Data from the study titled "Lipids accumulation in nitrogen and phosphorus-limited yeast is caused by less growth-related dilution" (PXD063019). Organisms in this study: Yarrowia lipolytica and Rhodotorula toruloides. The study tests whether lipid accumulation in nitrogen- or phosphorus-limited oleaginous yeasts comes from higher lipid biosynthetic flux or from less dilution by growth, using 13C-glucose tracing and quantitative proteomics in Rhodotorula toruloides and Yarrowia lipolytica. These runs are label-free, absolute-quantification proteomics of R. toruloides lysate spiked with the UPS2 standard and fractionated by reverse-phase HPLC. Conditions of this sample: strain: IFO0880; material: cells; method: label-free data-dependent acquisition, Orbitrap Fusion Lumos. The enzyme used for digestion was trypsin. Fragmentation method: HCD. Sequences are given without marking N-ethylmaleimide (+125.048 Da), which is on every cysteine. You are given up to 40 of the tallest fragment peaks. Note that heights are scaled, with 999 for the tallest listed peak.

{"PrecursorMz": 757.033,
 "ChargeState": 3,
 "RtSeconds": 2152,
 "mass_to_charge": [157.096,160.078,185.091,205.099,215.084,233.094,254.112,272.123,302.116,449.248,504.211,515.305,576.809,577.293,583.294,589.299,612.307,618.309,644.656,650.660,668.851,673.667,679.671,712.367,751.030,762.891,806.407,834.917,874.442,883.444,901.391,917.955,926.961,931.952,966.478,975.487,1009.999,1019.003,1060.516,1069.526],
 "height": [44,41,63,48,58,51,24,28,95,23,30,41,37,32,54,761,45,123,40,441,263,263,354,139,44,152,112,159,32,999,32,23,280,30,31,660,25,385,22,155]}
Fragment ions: 515.305 = y4+; 449.248 = y8++; 576.809 = y11++; 668.851 = y13++; 712.367 = y14++; 762.891 = y15++; 806.407 = y16++; 834.917 = y17++; 883.444 = y18++; 926.961 = y19++; 975.487 = y20++; 650.660 = y20+++; 1019.003 = y21++; 679.671 = y21+++; 1069.526 = y22++; 233.094 = b2+; 504.211 = b5+; 874.442 = y18-H2O++; 917.955 = y19-H2O++; 966.478 = y20-H2O++; 1009.999 = y21-H2O++; 1060.516 = y22-H2O++; 215.084 = b2-H2O+; 302.116 = b3-H2O+; 205.099 = a2+; 751.030 = parent-H2O+++; 157.096 = SP-CO internal; 185.091 = SP internal; 254.112 = SPS-H2O internal; 272.123 = SPS internal
Best candidate: MTSPSPGSTSPSPASPGLDRPSR
Conf.: 0.99
Modifications: none | Calculated monoisotopic mass: 2268.0805 Da | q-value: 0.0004 | Observed mass: 2268.077 Da | Order not fixed by the main ion series: P11-S12, P13-S15, P16-D19, R20-R23